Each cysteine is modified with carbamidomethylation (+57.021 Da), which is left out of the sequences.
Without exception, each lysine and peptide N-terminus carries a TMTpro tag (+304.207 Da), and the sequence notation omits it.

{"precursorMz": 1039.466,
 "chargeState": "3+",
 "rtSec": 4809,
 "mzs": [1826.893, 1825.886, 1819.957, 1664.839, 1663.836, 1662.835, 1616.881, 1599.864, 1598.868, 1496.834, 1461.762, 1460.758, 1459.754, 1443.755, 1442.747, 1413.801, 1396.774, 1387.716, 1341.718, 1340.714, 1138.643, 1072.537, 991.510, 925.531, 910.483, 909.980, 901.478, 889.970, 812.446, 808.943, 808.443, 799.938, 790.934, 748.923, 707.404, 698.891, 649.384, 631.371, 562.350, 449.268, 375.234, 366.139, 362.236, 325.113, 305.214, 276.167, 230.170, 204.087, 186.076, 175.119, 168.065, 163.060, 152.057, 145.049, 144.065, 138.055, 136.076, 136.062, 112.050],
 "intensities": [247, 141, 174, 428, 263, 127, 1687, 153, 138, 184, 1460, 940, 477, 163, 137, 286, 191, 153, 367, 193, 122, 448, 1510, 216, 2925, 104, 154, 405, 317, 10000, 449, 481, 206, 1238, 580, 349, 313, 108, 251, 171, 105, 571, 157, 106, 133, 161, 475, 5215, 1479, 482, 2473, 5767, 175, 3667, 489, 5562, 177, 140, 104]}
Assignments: immonium Y = 136.08, HexNAc fragment oxonium = 138.06, HexNAc fragment oxonium = 144.07, HexNAc-2H2O oxonium = 168.07, y1 = 175.12, HexNAc-H2O oxonium = 186.08, HexNAc oxonium = 204.09, y2 = 276.17, whole tag = 305.21, b1 = 362.24, HexHexNAc oxonium = 366.14, y3 = 375.23, b2 = 449.27, b3 = 562.35, b4-H2O = 631.37, b4 = 649.38, Y0++ = 707.40, Y1++ = 808.94, b5 = 812.45, Y2++ = 910.48, b6 = 925.53, Y3++ = 991.51, Y4++ = 1072.54, b8 = 1138.64, Y0 = 1413.80, Y1 = 1616.88, Y2 = 1819.96
Peptide matches:
1. GSLSYLN[Glycan:HexNAc2Hex8]VTR	0.90
Cleavages seen: 9 of 9 | Organism: Homo sapiens

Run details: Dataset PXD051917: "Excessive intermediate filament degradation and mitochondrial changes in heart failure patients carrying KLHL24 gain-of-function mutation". Taxon: Homo sapiens. Enzyme used for proteolysis: trypsin. Run on Orbitrap Exploris 480, fragmented with HCD.